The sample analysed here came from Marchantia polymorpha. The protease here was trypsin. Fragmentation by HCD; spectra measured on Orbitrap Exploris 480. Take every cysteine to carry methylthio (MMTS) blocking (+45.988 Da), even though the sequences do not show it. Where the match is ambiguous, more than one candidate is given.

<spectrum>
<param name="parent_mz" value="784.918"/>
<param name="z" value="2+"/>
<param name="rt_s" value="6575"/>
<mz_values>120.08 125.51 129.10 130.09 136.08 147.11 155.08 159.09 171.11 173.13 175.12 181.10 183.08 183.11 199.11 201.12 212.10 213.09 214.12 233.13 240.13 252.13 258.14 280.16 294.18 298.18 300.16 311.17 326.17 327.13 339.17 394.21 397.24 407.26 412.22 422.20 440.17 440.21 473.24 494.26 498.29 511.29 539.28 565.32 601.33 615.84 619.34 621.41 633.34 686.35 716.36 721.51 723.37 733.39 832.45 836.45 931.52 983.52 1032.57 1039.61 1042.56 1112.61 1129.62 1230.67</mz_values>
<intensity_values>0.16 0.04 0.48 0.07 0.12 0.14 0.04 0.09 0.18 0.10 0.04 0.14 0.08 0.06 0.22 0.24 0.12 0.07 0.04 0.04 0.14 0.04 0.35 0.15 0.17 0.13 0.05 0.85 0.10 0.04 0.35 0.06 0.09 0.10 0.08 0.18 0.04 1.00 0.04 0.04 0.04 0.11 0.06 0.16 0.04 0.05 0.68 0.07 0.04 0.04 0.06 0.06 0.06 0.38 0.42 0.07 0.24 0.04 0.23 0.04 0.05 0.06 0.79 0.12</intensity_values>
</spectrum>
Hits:
1) (-17.03)-QAGVTPTVVNPDLFK (prob. 0.99)
PTMs: cyclisation to pyroglutamate on the N-terminus
Intensity explained: 90%
Bond coverage: 11 of 14
Order taken from the database: Q1-A2, G3-V4, P11-D12
Annotation: 120.08 -> F immonium | 129.10 -> y1-18 | 130.09 -> y1-17 | 147.11 -> y1 | 155.08 -> a2 | 171.11 -> int. TP-28 | 173.13 -> int. VT-28 | 181.10 -> int. TP-18 | 183.08 -> b2 | 183.11 -> int. VT-18 | 199.11 -> int. TP | 201.12 -> int. VT | 212.10 -> a3 | 213.09 -> int. PD | 214.12 -> int. VN | 240.13 -> int. GVT-18 | 258.14 -> int. GVT | 280.16 -> int. VTP-18 | 294.18 -> y2 | 298.18 -> int. VTP | 300.16 -> int. TPT | 311.17 -> a4 | 326.17 -> int. PDL | 327.13 -> int. NPD | 339.17 -> b4 | 397.24 -> int. PTVV | 407.26 -> y3 | 412.22 -> a5 | 422.20 -> b5-18 | 440.21 -> b5 | 473.24 -> int. PDLF | 511.29 -> int. PTVVN | 565.32 -> y10(2+) | 601.33 -> y5-18 | 615.84 -> y11(2+) | 619.34 -> y5 | 716.36 -> y6-17 | 733.39 -> y6 | 832.45 -> y7 | 836.45 -> b9 | 931.52 -> y8 | 1032.57 -> y9 | 1129.62 -> y10 | 1230.67 -> y11